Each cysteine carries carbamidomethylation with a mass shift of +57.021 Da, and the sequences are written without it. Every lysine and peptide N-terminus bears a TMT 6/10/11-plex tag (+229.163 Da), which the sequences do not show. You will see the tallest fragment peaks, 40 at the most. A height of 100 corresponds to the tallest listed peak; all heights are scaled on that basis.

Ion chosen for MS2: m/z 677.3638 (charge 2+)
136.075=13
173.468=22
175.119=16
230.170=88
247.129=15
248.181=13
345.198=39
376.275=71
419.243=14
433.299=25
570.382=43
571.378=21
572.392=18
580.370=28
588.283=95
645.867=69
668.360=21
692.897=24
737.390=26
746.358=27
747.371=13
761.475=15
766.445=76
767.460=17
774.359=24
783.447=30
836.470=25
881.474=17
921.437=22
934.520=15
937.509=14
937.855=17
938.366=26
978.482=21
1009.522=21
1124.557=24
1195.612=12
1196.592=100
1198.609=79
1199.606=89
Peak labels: 376.275 (y(1)); 433.299 (y(2)); 580.370 (y(3)); 766.445 (y(4)); 881.474 (y(5)); 1009.522 (y(6)); 345.198 (b(1)); 588.283 (b(3)); 774.359 (b(4)); 921.437 (b(5)); 668.360 (precursor-H2O^2+); 230.170 (tag ion)
Hits:
- DQDWFGK, 99%
Modifications: only the fixed ones
Molecular formula: C57[13C]8H94N12[15N]2O17
Precursor error: +0.0 ppm
Cleavages seen: 6 of 6
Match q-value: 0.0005
From protein: Uncharacterized protein (CHLRE_01g015500v5, A8HPJ5)
Residues: 20-26
Organism: Chlamydomonas reinhardtii
Order not shown by the fragments: none

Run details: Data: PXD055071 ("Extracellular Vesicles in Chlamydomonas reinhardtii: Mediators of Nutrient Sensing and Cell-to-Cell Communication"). Origin (species): Chlamydomonas reinhardtii. The sample: material: extracellular vesicles from culture medium. The protease used was trypsin. MS/MS on Orbitrap Fusion, fragmentation by HCD.